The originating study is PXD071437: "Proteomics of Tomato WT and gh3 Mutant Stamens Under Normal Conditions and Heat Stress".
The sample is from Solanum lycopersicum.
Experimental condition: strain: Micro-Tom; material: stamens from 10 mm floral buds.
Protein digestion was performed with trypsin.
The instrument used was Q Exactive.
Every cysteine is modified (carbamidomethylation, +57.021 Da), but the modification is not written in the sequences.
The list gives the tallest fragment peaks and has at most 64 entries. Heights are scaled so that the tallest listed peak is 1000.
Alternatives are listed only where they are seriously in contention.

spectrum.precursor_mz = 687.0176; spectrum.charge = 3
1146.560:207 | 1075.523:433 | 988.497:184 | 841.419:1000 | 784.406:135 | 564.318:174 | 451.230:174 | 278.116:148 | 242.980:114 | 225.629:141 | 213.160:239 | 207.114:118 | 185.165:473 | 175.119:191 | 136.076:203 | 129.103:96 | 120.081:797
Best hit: VILDVGCGVASFGGYLFER (almost certain)
Modified residues: only the fixed ones
Molecular formula: C94H143N23O27S
Precursor error: +3.2 ppm
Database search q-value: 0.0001
Measured neutral mass: 2058.031 Da
Residues the ladder does not order: V1-I2, L3-V9, G14-Y15, F17-E18
What each peak is:
1146.560:207 (y10) | 1075.523:433 (y9) | 988.497:184 (y8) | 841.419:1000 (y7) | 784.406:135 (y6) | 564.318:174 (y4) | 451.230:174 (y3) | 278.116:148 (internal GGY) | 242.980:114 (?) | 225.629:141 (?) | 213.160:239 (b2) | 207.114:118 (?) | 185.165:473 (a2) | 175.119:191 (y1) | 136.076:203 (immonium Y) | 129.103:96 (?) | 120.081:797 (immonium F)